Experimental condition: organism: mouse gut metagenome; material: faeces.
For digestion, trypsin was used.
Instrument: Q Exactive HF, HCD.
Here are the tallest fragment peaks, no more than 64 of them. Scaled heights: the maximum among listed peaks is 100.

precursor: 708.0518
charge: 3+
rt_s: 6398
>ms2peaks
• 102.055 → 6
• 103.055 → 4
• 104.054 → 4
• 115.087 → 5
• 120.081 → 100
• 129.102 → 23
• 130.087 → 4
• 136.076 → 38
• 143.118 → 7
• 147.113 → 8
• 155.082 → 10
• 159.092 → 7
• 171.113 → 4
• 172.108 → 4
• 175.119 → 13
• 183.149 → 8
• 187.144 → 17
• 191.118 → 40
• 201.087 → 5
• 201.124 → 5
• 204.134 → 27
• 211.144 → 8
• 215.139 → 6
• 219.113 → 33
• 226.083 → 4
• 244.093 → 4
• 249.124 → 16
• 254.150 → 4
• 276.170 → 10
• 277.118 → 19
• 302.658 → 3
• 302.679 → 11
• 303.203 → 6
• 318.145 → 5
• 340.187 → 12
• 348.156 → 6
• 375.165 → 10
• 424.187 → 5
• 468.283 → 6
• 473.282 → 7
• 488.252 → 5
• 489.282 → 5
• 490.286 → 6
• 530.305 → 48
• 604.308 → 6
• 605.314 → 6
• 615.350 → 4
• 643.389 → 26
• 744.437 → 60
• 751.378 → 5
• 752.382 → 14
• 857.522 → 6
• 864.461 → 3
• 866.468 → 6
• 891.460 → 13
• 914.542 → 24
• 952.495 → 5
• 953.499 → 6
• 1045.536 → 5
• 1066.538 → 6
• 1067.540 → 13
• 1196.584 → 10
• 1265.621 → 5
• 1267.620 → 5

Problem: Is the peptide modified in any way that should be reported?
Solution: Nope.

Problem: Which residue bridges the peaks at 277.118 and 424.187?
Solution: With a residue mass of 147.068, phenylalanine (F) matches the gap of 147.069.

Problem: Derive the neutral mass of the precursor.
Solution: Computed: 2121.134 Da. Method: (m/z − 1.00728) × 3.

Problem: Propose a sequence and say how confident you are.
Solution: FEFKPLEPGYGITIGNALR
Confidence: confident, 99%
Other possibilities: n/a

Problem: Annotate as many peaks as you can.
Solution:
imm. E	102.055
imm. F	120.081
imm. Y	136.076
internal-GI-CO	143.118
internal-PG	155.082
internal-GI	171.113
y1	175.119
internal-PL-CO	183.149
internal-IT-CO	187.144
internal-PL	211.144
internal-IT	215.139
a2	249.124
internal-FK	276.170
b2	277.118
internal-PGY	318.145
internal-PLE	340.187
internal-PGYG	375.165
b3	424.187
internal-KPLE	468.283
y4	473.282
internal-PGYGI	488.252
y5	530.305
y6	643.389
y7	744.437
y8	857.522
b7	891.460
y9	914.542
b9	1045.536
b11	1265.621

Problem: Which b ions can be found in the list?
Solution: b2, b3, b7, b9 and b11.

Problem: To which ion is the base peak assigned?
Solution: m/z 120.081 is identified as imm. F, representing the immonium ion of phenylalanine.